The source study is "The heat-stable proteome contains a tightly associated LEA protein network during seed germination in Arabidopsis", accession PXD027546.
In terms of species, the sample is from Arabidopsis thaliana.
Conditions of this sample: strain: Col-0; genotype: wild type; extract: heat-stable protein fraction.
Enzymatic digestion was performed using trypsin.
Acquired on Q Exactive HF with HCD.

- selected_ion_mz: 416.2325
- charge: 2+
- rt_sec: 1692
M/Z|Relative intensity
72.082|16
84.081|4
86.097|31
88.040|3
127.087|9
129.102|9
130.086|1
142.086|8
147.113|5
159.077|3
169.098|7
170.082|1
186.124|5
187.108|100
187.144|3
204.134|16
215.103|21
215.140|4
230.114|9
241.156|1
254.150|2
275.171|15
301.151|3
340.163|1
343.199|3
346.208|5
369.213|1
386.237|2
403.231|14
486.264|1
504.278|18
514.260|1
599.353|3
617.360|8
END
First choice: DVLTGAAGK 99%
Chemical formula: C35H62N10O13
Precursor mass error: +0.8 ppm
Explained intensity: 90%
Residues whose order the peaks leave open: D1-V2
Explained peaks: {"72.082": "immonium V", "84.081": "immonium K-NH3", "86.097": "immonium L/I", "88.040": "a_1", "129.102": "y_1-H2O", "130.086": "y_1-NH3", "147.113": "y_1", "159.077": "internal-TG", "186.124": "y_2-H2O", "187.108": "a_2", "187.144": "internal-LT-CO", "204.134": "y_2", "215.103": "b_2", "215.140": "internal-LT", "230.114": "internal-TGA", "275.171": "y_3", "301.151": "internal-TGAA", "343.199": "internal-LTGA", "346.208": "y_4", "403.231": "y_5", "504.278": "y_6", "599.353": "y_7-H2O", "617.360": "y_7"}